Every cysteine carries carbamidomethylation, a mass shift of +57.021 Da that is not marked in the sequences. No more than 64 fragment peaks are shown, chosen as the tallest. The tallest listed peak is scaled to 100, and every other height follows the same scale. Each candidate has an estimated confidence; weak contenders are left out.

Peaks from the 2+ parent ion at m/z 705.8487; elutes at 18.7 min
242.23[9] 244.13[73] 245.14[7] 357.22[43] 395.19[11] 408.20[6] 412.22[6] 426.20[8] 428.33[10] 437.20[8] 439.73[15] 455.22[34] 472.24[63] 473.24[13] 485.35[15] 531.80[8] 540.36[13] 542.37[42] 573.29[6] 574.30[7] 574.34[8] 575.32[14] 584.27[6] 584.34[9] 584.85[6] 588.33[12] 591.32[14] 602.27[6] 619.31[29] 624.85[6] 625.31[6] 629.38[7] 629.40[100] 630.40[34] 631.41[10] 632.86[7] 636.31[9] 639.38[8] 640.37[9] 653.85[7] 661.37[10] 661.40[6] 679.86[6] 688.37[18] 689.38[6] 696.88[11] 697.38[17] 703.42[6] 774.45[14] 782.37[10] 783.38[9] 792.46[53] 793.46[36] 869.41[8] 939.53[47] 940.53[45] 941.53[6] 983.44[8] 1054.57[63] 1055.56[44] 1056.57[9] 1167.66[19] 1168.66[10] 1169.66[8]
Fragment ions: y4 428.33, y5 485.35, y6 542.37, y7 629.40, y8 792.46, y9 939.53, y10 1054.57, y11 1167.66, y11++ 584.34, b2 244.13, b3 357.22, b4 472.24, b5 619.31, b6 782.37, b7 869.41, b9 983.44, b12++ 661.37, y8-H2O 774.45, y11-H2O++ 575.32, y12-H2O++ 639.38, b4-NH3 455.22, b5-NH3 602.27, a5 591.32, prec-H2O++ 696.88, b4 M+1 473.24, y7 M+1 630.40, y10 M+1 1055.56, y11 M+1 1168.66
Putative IDs: {"DQLDFYSGGPLKA": 0.99}
PTMs: none | Monoisotopic mass: 1409.6827 Da | Error: +0.1 ppm | Intensity explained: 69% | Cleavages seen: 9 of 12 | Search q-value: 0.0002 | Protein: Vacuolar protein 8 (VAC8, P39968) | Location: 39-51 | Observed mass: 1409.683 Da | Termini: one end was not made by the enzyme

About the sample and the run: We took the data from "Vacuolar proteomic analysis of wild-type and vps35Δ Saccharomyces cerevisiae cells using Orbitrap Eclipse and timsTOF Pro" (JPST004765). Taxonomy: Saccharomyces cerevisiae. Recorded for this sample: strain: BY4741; material: isolated vacuoles; genotype: wild type; time: stationary phase. Proteolysis: trypsin. The fragment scans are low resolution (about ±0.5 m/z).